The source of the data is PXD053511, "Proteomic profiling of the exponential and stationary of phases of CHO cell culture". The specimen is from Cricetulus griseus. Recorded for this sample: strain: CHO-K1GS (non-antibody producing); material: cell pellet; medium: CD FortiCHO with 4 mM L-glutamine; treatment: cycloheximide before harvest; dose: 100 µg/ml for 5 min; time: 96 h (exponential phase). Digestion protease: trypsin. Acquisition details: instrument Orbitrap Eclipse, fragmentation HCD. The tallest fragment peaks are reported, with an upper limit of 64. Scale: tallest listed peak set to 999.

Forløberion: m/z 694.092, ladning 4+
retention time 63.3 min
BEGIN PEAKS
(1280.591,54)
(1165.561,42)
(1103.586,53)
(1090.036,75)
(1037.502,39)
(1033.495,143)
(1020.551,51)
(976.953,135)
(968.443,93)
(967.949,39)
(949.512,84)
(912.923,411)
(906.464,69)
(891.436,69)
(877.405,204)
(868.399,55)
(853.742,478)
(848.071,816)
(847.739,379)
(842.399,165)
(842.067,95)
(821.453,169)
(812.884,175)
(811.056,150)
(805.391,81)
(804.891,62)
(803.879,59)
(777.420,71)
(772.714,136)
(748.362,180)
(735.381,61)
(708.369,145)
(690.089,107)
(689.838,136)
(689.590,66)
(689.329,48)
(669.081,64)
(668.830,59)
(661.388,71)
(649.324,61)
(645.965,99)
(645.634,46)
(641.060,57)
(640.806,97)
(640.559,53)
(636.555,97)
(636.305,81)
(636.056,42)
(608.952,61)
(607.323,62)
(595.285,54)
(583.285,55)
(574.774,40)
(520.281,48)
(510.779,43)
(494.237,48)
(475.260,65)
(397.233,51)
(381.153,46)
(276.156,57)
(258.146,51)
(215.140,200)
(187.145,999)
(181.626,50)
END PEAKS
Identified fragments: 276.16 is y(2) +EK, 520.28 is y(4) +ML, 649.32 is y(5) +E, 777.42 is y(6) +K, 906.46 is y(7) +E, 1037.50 is y(8) +M, 1165.56 is y(9) +Q, 583.29 is y(9)²⁺, 1280.59 is y(10) +D, 748.36 is y(12)²⁺ +SK, 812.88 is y(13)²⁺ +E, 877.41 is y(14)²⁺ +E, 912.92 is y(15)²⁺ +A, 608.95 is y(15)³⁺, 976.95 is y(16)²⁺ +Q, 1033.50 is y(17)²⁺ +L, 689.33 is y(17)³⁺, 1090.04 is y(18)²⁺ +L, 772.71 is y(19)³⁺ +H, 811.06 is y(20)³⁺ +D, 853.74 is y(21)³⁺ +Q, 640.56 is y(21)⁴⁺, 891.44 is y(22)³⁺ +I, 668.83 is y(22)⁴⁺, 215.14 is b(2) +TI, 595.29 is b(5) +QDH, 708.37 is b(6) +L, 821.45 is b(7) +L, 949.51 is b(8) +Q, 475.26 is b(8)²⁺, 1020.55 is b(9) +A, 510.78 is b(9)²⁺, 804.89 is b(14)²⁺, 258.15 is y(2)-H2O, 574.77 is y(9)-NH3²⁺, 803.88 is y(13)-H2O²⁺, 868.40 is y(14)-H2O²⁺, 967.95 is y(16)-H2O²⁺, 968.44 is y(16)-NH3²⁺, 187.15 is a(2), 689.59 is p-H2O⁴⁺, 689.84 is p-NH3⁴⁺, 381.15 is internal QDH, 494.24 is internal IQDH, 640.81 is y(21)⁴⁺ M+1, 641.06 is y(21)⁴⁺ M+2, 669.08 is y(22)⁴⁺ M+1, 690.09 is p-NH3⁴⁺ M+1, 805.39 is b(14)²⁺ M+1
Best candidate: TIQDHLLQAEESKDQMEKEMLEK
Certainty: 0.99
Chemical formula: C116H193N31O43S2
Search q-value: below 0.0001
Neutral mass: 2772.339 Da